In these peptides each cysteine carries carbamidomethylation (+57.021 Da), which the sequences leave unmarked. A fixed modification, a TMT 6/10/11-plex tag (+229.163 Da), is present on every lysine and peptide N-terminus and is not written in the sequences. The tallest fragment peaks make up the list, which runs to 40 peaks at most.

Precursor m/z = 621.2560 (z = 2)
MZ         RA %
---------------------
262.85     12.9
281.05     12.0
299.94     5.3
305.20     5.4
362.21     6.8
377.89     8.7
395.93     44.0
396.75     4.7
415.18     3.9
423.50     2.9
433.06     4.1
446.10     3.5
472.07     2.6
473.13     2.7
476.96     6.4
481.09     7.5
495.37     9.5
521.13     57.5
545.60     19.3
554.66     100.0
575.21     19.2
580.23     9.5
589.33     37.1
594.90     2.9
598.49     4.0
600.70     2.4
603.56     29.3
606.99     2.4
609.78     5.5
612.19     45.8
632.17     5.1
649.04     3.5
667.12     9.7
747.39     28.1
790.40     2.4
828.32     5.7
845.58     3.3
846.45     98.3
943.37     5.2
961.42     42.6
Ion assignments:
281.05: y2 +M(ox)D
395.93: y3 +D
495.37: y4 +V
667.12: y6 +GD
446.10: b2 +DT
575.21: b3 +E
632.17: b4 +G
747.39: b5 +D
846.45: b6 +V
961.42: b7 +D
649.04: y6-H2O
828.32: b6-H2O
943.37: b7-H2O
612.19: prec-H2O²⁺
396.75: y3 isotope
Shortlist:
* DTEGDVDM(ox)D	99%
PTMs: oxidation on M8 | Precursor error: +0.5 ppm | Bond coverage: 6 of 8 | Protein: Heat shock protein homolog SSE1 (SSE1, P32589) | Position in protein: 685-693 | Measured neutral mass: 1240.497 Da

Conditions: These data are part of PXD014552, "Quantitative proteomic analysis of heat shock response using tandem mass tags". Species of origin: Saccharomyces cerevisiae. Fragment m/z values are accurate only to about 0.5.